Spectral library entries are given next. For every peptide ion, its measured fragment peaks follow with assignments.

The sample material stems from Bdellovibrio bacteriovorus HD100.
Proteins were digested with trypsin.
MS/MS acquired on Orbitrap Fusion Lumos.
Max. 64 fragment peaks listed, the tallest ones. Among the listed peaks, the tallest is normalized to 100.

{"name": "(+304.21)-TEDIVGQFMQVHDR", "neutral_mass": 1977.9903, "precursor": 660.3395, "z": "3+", "peakList": [[110.071, 11, "immonium H"], [120.081, 44, "immonium F"], [175.119, 16, "y1"], [203.066, 5], [215.139, 7], [226.822, 22], [230.170, 10], [233.179, 7], [247.074, 6], [300.082, 21], [305.214, 12, "cleaved tag"], [345.104, 7], [347.713, 6], [361.711, 11], [362.101, 8], [362.212, 15], [380.718, 7], [404.282, 30], [427.201, 8, "y3"], [431.122, 7], [433.273, 6], [451.319, 78], [461.303, 9], [522.356, 67], [526.272, 8, "y4"], [535.303, 6, "b2"], [546.357, 24], [575.346, 72], [586.775, 7], [617.394, 51], [623.404, 100], [650.331, 66, "b3"], [694.420, 12], [722.414, 89], [730.478, 17], [736.489, 21], [763.414, 38, "b4"], [785.370, 15, "y6"], [845.505, 5], [853.455, 16], [854.459, 26], [861.505, 8], [862.496, 13], [902.518, 6], [919.506, 6, "b6"], [932.436, 13, "y7"], [960.534, 6], [968.480, 6], [969.483, 9], [970.483, 10], [997.523, 5], [998.520, 8], [1074.575, 21], [1083.507, 5], [1084.510, 10], [1087.636, 5], [1117.517, 19, "y9"], [1154.532, 12], [1158.673, 69], [1162.681, 43], [1224.568, 5], [1241.576, 5], [1242.579, 11], [1243.579, 18]]}
Chance of being right: 99%

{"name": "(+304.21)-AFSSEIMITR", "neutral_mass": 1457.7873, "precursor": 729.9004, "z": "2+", "peakList": [[226.816, 61], [226.832, 22], [230.170, 11], [232.177, 3], [233.180, 5], [248.193, 4], [259.139, 12, "y2-NH3"], [276.166, 7, "y2"], [288.203, 4], [305.215, 16, "cleaved tag"], [348.256, 10, "a1"], [372.224, 5, "y3-NH3"], [376.251, 35, "b1"], [389.250, 5, "y3"], [406.262, 22], [406.718, 5], [413.718, 4], [451.320, 9], [470.257, 8], [475.320, 9], [520.292, 6, "y4"], [523.319, 9, "b2"], [532.342, 4], [588.404, 21], [610.351, 5, "b3"], [616.399, 26], [633.375, 26, "y5"], [639.377, 4], [645.424, 5], [693.380, 6], [697.381, 7, "b4"], [701.489, 7], [712.407, 4], [716.460, 8], [720.893, 10, "p-H2O++"], [750.403, 4], [798.431, 4, "a5"], [808.410, 4, "b5-H2O"], [826.426, 36, "b5"], [849.448, 5, "y7"], [868.530, 4], [936.482, 15, "y8"], [939.511, 31, "b6"], [1013.561, 6], [1015.062, 4], [1016.566, 4], [1070.550, 24, "b7"], [1083.551, 22, "y9"], [1154.582, 8], [1156.120, 3], [1183.632, 7, "b8"], [1226.619, 10], [1229.626, 17], [1280.631, 8], [1283.641, 8], [1284.646, 8], [1285.648, 10], [1297.655, 100], [1299.658, 73], [1303.674, 72], [1325.655, 8], [1328.660, 10], [1332.667, 8], [1499.792, 4]]}
Chance of being right: 99%